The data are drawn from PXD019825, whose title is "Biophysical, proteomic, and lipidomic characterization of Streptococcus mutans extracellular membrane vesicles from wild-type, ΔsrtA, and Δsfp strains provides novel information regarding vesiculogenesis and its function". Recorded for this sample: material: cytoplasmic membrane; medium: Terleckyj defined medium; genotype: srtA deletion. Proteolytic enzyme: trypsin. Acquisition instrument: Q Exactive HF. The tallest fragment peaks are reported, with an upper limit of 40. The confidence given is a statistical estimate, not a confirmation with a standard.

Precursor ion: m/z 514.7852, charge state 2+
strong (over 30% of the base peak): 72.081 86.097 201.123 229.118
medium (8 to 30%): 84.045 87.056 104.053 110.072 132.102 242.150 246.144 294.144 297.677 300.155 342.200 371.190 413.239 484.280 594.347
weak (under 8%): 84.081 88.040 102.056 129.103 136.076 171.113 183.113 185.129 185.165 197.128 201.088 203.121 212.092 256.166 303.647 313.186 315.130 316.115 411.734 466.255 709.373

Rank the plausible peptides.
DLIAAVAENL (confidence 99%)

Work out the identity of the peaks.
V immonium 72.081 | E-H2O immonium 84.045 | L/I immonium 86.097 | N immonium 87.056 | a1 88.040 | E immonium 102.056 | y1 132.102 | AV internal 171.113 | IA internal 185.129 | AE internal 201.088 | a2 201.123 | b2 229.118 | AAV internal 242.150 | y2 246.144 | IAA internal 256.166 | VAE internal 300.155 | AAVA internal 313.186 | AEN internal 315.130 | b3 342.200 | AVAE internal 371.190 | b4 413.239 | b5 484.280

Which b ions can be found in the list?
b2, b3, b4 and b5.

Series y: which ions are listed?
y1 and y2.

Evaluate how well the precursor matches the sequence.
Theoretical m/z = 514.7848, thus error = +0.8 ppm.

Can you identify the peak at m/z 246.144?
mz=246.144; ion=y2; description=the last 2 residues (NL), charge 1+